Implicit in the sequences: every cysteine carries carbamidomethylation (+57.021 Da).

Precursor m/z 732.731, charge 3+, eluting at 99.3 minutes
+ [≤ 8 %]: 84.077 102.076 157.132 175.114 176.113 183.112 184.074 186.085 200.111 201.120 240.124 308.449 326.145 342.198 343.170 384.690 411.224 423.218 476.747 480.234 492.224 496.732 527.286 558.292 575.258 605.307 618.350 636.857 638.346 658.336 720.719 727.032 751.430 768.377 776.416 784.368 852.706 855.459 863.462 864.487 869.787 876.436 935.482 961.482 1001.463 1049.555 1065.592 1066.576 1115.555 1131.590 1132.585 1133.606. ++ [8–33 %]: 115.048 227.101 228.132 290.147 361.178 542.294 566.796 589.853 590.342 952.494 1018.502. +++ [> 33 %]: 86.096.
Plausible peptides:
1. LNSLNPELAILGGQK[Carbamyl]LMADR | 90%
Modifications: carbamylation on K15
Molecular formula: C94H162N28O30S
Monoisotopic mass: 2195.1732 Da
Protein: Cytochrome B (petD, I3R2S3)
Protein positions: 130-149
Neutral mass: 2195.171 Da
Order not fixed by the main ion series: L1-N2, S3-N5, P6-E7, L8-A9, G13-Q14, D19-R20
Identified fragments: L/I immonium (86.10); b2 (228.13); b5 (542.29); y9 (1018.50); int(PE) (227.10); y2 (290.15); b9 (952.49); y3 (361.18); int(GG) (115.05); b9-NH3 (935.48); y5 (605.31); y10 M+1 (1132.59); b8-H2O (863.46); b4-NH3 (411.22); y4 (492.22); y8 (961.48); y6 (776.42); b7 (768.38); y3-H2O (343.17); y10 (1131.59); b10 (1065.59)

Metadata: Organism: Haloferax mediterranei ATCC 33500. The study characterises the membrane proteome of the haloarchaeon Haloferax mediterranei grown anaerobically with nitrate (denitrifying conditions). Membranes were solubilised with Triton X-100 into micelles, which were enriched for denitrification enzymes by two anion-exchange chromatography steps, and the crude extract and eluates were analysed by LC-MS/MS. The sample: strain: R-4 (ATCC 33500); material: membrane fraction (detergent micelles); genotype: wild type; treatment: anaerobic with 50 mM nitrate (denitrifying); time: 6 days anaerobic incubation; medium: 20% salt water with 0.5% yeast extract; extract: Triton X-100 solubilised membrane proteins; method: reversed-phase peptide LC, positive ESI QTOF, Auto MS/MS. The enzyme used for digestion was trypsin. Frag. method: CID.